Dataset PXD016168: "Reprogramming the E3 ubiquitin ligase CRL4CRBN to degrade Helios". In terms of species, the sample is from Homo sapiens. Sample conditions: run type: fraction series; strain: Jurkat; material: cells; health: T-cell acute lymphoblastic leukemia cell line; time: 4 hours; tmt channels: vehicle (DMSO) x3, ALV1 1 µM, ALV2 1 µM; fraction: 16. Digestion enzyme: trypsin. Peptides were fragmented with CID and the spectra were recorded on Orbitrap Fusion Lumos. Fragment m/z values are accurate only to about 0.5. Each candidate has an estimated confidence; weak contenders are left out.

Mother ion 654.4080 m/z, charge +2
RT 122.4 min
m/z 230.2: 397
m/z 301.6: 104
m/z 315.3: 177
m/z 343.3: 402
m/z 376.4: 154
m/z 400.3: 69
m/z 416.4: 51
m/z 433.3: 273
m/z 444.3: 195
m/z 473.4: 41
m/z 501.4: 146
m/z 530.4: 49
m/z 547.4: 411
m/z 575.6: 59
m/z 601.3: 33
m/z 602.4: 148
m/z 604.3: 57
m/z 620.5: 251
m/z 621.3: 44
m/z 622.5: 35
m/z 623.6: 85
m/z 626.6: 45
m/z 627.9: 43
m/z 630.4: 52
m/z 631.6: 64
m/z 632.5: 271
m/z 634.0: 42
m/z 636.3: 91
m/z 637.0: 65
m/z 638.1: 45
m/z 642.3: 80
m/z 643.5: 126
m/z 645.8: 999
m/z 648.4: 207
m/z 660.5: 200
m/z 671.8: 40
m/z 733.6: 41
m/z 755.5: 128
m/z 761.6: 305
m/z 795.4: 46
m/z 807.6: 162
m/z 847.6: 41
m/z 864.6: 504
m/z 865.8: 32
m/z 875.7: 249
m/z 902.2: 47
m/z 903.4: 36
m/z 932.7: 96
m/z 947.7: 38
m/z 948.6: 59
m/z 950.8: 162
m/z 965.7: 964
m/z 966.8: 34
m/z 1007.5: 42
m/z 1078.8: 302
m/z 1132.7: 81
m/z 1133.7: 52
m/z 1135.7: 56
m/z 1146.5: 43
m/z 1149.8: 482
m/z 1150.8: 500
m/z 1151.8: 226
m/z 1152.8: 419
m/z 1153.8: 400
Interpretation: (tmt)-LTGFLNGK(tmt)
Estimated confidence: very strong
Other possibilities: none
Modified residues: a TMT 6/10/11-plex tag on the N-terminus and a TMT 6/10/11-plex tag on K8
Calculated monoisotopic mass: 1306.8015 Da
Error: -0.0 ppm
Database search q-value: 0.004
Source protein: Serine/arginine repetitive matrix protein 1 (SRRM1, Q8IYB3)
Position in protein: 89-96
Precursor neutral mass: 1306.801 Da
Termini: one end was not made by the enzyme
Peak annotations:
m/z 230.2: 397 ?
m/z 301.6: 104 ?
m/z 315.3: 177 a1
m/z 343.3: 402 b1
m/z 376.4: 154 y1
m/z 400.3: 69 ?
m/z 416.4: 51 ?
m/z 433.3: 273 y2
m/z 444.3: 195 b2
m/z 473.4: 41 a3
m/z 501.4: 146 b3
m/z 530.4: 49 y3-NH3
m/z 547.4: 411 y3
m/z 575.6: 59 ?
m/z 601.3: 33 ?
m/z 602.4: 148 ?
m/z 604.3: 57 ?
m/z 620.5: 251 a4
m/z 621.3: 44 ?
m/z 622.5: 35 ?
m/z 623.6: 85 ?
m/z 626.6: 45 ?
m/z 627.9: 43 ?
m/z 630.4: 52 b4-H2O
m/z 631.6: 64 ?
m/z 632.5: 271 ?
m/z 634.0: 42 ?
m/z 636.3: 91 ?
m/z 637.0: 65 ?
m/z 638.1: 45 ?
m/z 642.3: 80 ?
m/z 643.5: 126 y4-NH3
m/z 645.8: 999 parent-H2O 2+
m/z 648.4: 207 b4
m/z 660.5: 200 y4
m/z 671.8: 40 ?
m/z 733.6: 41 a5
m/z 755.5: 128 ?
m/z 761.6: 305 b5
m/z 795.4: 46 ?
m/z 807.6: 162 y5
m/z 847.6: 41 ?
m/z 864.6: 504 y6
m/z 865.8: 32 y6 13C
m/z 875.7: 249 b6
m/z 902.2: 47 ?
m/z 903.4: 36 ?
m/z 932.7: 96 b7
m/z 947.7: 38 y7-H2O
m/z 948.6: 59 y7-NH3
m/z 950.8: 162 ?
m/z 965.7: 964 y7
m/z 966.8: 34 y7 13C
m/z 1007.5: 42 ?
m/z 1078.8: 302 ?
m/z 1132.7: 81 ?
m/z 1133.7: 52 ?
m/z 1135.7: 56 ?
m/z 1146.5: 43 ?
m/z 1149.8: 482 ?
m/z 1150.8: 500 ?
m/z 1151.8: 226 ?
m/z 1152.8: 419 ?
m/z 1153.8: 400 ?